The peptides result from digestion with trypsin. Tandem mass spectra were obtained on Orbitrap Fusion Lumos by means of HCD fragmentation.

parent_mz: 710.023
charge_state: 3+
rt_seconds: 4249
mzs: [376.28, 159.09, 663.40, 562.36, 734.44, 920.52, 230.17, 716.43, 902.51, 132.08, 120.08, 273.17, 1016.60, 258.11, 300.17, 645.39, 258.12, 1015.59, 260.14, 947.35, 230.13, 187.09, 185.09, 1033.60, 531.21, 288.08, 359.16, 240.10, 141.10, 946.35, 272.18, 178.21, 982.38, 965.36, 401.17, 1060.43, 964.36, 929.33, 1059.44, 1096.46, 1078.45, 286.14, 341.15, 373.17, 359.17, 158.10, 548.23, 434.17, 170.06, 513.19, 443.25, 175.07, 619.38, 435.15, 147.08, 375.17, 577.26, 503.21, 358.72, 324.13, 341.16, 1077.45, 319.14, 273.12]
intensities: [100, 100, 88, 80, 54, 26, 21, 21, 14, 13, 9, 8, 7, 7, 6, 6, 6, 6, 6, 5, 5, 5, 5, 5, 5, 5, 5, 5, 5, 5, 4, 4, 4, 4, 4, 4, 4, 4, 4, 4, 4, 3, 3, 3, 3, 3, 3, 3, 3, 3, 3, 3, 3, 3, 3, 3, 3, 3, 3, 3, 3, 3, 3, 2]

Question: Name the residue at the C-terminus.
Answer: Lysine, K.

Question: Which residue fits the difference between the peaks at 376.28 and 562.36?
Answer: The residue matching the gap of 186.08 is tryptophan (W), residue mass 186.08.

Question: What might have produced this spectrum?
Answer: SSTTNGFDDGIIWATWK[TMT6plex]
Match probability: 99%
Other contenders: none close

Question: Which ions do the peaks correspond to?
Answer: 120.08 (Imm-F), 147.08 (a2), 159.09 (Imm-W), 175.07 (b2), 230.13 (internal WA-CO), 230.17 (cleaved tag), 258.11 (b3-H2O), 258.12 (internal WA), 272.18 (internal IW-CO), 273.12 (internal TNG), 273.17 (y2-NH3^2), 286.14 (internal DGI), 288.08 (internal DDG), 300.17 (internal IW), 319.14 (internal NGF), 341.16 (internal WAT-H2O), 358.72 (y4-H2O^2), 359.16 (b4-H2O), 359.17 (internal WAT), 376.28 (y1), 401.17 (internal DDGI), 434.17 (internal NGFD), 435.15 (internal GFDD), 531.21 (b6-NH3), 548.23 (b6), 562.36 (y2), 645.39 (y3-H2O), 663.40 (y3), 716.43 (y4-H2O), 734.44 (y4), 902.51 (y5-H2O), 920.52 (y5), 964.36 (b10-H2O), 982.38 (b10), 1015.59 (y6-H2O), 1016.60 (y6-H2O 13C), 1033.60 (y6), 1077.45 (b11-H2O)